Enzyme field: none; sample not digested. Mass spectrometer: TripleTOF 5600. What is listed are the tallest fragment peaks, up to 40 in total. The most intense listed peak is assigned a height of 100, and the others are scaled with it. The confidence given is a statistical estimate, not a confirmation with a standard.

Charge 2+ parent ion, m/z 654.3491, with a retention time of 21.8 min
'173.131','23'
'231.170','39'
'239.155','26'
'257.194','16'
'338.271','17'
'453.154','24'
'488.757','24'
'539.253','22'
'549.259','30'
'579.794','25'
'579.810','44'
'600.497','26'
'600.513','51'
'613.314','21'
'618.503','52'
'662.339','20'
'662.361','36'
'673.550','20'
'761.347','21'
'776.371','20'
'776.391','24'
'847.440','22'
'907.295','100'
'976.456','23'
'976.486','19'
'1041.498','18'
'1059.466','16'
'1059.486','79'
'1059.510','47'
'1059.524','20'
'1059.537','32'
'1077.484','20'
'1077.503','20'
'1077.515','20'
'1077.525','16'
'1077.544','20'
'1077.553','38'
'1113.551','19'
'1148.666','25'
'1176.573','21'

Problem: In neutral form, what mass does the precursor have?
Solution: Result 1306.684 Da; calc: (m/z − 1.00728) × 2.

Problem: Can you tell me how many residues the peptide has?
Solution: 12 residues.

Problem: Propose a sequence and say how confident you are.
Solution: FSKDAINAETVL
Certainty: 99%

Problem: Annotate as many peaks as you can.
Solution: 231.170 y2; 488.757 b9(2+); 539.253 b10(2+); 549.259 b5; 579.794 b11-18(2+); 662.361 b6; 776.391 b7; 847.440 b8; 976.486 b9; 1059.510 b10-18; 1077.525 b10; 1176.573 b11